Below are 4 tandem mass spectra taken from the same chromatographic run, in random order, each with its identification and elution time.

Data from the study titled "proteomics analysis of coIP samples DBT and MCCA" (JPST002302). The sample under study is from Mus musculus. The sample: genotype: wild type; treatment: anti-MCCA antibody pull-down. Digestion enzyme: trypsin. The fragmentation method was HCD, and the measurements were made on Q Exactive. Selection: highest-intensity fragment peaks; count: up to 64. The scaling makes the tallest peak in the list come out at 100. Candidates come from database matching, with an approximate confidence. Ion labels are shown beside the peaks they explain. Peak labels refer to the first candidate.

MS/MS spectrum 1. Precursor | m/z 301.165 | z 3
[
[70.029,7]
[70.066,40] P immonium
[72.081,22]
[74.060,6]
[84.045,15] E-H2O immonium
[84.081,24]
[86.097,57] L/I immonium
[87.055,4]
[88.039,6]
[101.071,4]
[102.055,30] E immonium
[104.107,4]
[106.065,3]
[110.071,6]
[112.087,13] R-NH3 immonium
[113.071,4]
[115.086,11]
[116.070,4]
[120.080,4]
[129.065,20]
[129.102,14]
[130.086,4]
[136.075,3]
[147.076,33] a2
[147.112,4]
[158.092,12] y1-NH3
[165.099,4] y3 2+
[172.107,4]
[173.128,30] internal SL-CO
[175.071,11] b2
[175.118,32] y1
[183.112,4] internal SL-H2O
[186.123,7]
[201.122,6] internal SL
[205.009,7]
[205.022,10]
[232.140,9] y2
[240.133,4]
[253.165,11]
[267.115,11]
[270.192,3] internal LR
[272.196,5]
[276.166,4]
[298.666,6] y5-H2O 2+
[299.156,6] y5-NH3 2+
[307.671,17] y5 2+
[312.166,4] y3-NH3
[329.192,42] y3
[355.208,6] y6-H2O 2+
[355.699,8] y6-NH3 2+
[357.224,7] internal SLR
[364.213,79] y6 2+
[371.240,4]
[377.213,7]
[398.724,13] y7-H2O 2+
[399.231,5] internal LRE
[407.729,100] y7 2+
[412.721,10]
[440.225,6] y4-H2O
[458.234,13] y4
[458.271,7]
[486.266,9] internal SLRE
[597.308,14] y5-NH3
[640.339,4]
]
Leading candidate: SSLREPGR [0.99]
RT: 5.9 min

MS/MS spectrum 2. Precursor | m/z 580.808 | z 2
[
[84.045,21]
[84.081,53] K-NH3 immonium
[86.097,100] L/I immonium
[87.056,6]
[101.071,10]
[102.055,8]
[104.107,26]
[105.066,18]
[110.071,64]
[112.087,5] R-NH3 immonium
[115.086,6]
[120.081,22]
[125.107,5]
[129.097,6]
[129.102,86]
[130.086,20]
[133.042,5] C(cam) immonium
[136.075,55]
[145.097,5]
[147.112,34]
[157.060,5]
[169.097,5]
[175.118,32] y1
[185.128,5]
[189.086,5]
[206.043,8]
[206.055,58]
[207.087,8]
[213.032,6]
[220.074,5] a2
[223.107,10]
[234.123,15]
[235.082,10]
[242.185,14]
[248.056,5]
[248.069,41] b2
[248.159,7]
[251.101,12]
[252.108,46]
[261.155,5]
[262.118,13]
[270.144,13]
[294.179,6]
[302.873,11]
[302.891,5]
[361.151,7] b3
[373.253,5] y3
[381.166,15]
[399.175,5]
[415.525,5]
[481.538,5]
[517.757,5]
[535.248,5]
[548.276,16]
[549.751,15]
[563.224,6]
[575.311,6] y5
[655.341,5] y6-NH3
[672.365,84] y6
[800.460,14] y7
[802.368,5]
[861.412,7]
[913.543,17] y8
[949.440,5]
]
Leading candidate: SC(+57.02)LKPSDVVR [0.99]
RT: 11.0 min

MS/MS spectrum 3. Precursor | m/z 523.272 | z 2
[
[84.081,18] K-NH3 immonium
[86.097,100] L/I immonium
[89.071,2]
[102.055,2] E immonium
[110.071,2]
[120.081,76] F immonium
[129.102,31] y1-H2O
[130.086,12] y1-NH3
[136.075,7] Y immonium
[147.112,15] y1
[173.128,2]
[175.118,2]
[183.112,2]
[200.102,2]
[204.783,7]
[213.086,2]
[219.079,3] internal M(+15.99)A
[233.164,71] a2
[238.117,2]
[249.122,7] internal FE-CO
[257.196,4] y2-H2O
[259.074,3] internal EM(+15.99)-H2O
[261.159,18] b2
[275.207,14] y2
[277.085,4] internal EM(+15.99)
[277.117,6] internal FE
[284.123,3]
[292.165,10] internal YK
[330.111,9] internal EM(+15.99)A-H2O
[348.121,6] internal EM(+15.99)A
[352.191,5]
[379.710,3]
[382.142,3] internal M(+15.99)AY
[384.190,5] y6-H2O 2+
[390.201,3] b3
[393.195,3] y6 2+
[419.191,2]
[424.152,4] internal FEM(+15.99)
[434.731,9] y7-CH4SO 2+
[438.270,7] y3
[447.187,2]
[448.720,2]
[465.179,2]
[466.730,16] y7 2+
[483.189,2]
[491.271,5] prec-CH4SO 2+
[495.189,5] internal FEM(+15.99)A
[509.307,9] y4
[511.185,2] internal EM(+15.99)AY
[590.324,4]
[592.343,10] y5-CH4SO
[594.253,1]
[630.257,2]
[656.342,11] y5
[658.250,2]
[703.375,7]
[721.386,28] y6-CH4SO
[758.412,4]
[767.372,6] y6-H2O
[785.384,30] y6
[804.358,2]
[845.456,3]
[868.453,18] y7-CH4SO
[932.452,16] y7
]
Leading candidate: LFEM(+15.99)AYKK [0.99]
RT: 11.1 min

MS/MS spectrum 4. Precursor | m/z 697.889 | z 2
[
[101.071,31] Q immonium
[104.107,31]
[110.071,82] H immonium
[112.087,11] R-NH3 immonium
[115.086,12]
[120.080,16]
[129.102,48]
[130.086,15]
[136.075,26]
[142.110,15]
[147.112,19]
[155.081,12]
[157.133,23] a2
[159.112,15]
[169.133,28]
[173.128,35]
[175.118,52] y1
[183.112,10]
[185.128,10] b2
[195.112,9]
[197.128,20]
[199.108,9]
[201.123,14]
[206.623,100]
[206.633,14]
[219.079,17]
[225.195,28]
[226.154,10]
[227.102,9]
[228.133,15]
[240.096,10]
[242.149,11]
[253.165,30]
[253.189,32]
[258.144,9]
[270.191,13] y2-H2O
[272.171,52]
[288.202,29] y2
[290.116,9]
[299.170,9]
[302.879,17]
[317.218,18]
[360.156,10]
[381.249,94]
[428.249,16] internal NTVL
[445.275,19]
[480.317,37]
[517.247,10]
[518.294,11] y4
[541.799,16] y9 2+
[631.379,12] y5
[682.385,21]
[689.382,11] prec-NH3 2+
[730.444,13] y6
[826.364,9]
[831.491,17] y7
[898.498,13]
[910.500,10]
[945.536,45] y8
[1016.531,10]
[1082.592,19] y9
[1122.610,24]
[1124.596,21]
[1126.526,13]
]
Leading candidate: ALQHNTVLTELR [0.99]
RT: 17.0 min